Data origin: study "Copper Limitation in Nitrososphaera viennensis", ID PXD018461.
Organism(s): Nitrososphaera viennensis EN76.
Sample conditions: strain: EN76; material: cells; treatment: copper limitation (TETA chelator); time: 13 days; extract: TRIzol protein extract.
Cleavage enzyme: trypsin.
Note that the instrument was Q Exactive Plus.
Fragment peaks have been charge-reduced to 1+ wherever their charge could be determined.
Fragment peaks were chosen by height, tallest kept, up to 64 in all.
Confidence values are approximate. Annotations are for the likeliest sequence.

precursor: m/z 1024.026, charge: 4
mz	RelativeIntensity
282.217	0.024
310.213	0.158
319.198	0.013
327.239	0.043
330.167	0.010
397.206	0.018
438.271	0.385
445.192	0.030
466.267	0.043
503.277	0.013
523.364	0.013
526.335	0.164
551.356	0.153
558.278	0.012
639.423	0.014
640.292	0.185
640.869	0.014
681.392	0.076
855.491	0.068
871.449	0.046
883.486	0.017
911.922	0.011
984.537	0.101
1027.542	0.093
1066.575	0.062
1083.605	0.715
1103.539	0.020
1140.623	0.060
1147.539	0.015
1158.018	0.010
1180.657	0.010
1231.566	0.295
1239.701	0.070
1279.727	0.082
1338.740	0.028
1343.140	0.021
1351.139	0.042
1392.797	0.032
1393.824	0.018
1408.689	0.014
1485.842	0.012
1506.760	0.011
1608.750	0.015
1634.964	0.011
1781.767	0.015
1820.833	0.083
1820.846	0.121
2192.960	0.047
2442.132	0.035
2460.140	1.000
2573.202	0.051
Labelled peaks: {"319.198": "y3 +TAK", "466.267": "y4 +F", "681.392": "y6 +SK", "1103.539": "y10", "1608.750": "y14", "1820.846": "y16 +PD", "2192.960": "y19 +EQD", "2460.140": "y22 +PAV", "2573.202": "y23 +L", "1351.139": "y24^2+ +Q", "330.167": "b3 +SLE", "445.192": "b4 +D", "558.278": "b5 +I", "871.449": "b8 +KNA", "984.537": "b9 +L", "1083.605": "b10 +V", "1180.657": "b11 +P", "1279.727": "b12 +V", "1392.797": "b13 +I", "2442.132": "y22-H2O", "1066.575": "b10-NH3", "310.213": "internal-LVP", "397.206": "internal-PAVE", "438.271": "internal-PVIQ", "551.356": "internal-PVIQL", "640.292": "internal-PAVEQD"}
Top hit: SLEDIKNALVPVIQLPAVEQDPDAYRDYGSDSKFTAK
Est. probability: 0.99
Molecular formula: C182H286N46O61; Calculated mass: 4092.0692 Da; Bonds covered: 18 of 36; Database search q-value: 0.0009; Protein's organism: Nitrososphaera viennensis; Observed mass: 4092.075 Da